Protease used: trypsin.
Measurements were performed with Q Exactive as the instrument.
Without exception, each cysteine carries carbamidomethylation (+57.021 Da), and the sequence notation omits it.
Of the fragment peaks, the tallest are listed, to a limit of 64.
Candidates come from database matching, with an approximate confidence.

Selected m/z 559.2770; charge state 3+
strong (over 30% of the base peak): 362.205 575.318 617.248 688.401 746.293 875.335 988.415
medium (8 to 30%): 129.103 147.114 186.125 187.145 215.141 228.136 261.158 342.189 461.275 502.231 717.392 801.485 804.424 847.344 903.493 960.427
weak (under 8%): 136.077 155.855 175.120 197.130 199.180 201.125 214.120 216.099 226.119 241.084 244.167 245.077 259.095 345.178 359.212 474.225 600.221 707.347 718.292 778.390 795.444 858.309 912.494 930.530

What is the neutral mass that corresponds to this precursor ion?
1674.809 Da, obtained as 3 × (m/z − 1.00728).

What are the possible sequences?
RGQCDEELINVTNK
How sure: 0.99

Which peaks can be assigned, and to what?
147.11 y1 | 261.16 y2 | 362.21 y3 | 461.28 y4 | 575.32 y5 | 688.40 y6 | 801.49 y7 | 930.53 y8 | 342.19 b3 | 617.25 b5 | 746.29 b6 | 875.34 b7 | 988.42 b8 | 129.10 y1-H2O | 345.18 y3-NH3 | 600.22 b5-NH3 | 858.31 b7-NH3 | 718.29 a6 | 847.34 a7 | 960.43 a8 | 186.13 NV-CO internal | 201.13 VT internal | 214.12 NV internal | 216.10 TN internal | 228.14 IN internal | 241.08 EE-H2O internal | 245.08 DE internal | 259.10 EE internal

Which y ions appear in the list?
y1, y2, y3, y4, y5, y6, y7 and y8.

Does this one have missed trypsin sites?
1 (after R1).

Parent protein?
Clathrin heavy chain 1 (CHC1, Q0WNJ6), residues 937 to 950 (not unique: other genes encoding it, 3).

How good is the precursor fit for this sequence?
Expected m/z 559.2738; deviation +5.7 ppm.